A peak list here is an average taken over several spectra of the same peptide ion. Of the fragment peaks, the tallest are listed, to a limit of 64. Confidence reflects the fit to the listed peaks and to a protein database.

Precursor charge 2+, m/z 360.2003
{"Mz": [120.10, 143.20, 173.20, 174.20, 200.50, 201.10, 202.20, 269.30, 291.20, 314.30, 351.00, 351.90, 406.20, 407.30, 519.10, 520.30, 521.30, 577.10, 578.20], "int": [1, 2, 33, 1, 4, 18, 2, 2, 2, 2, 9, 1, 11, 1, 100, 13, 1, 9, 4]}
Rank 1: SLIDSGK
How sure: 95%
Molecular formula: C30H54N8O12; Theoretical neutral mass: 718.3861 Da; Bond coverage: 3 of 6; Protein's organism: Escherichia coli; Stretches of unproven order: S1-L2, S5-K7
Matched peaks: 519.10 [y5], 173.20 [a2], 201.10 [b2], 406.20 [y4], 351.00 [precursor-H2O²⁺], 314.30 [b3], 291.20 [y3], 407.30 [y4 M+1]

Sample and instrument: Species: Escherichia coli. Fragmentation: CID. Fragment masses are of low resolution, good to about 0.5 m/z.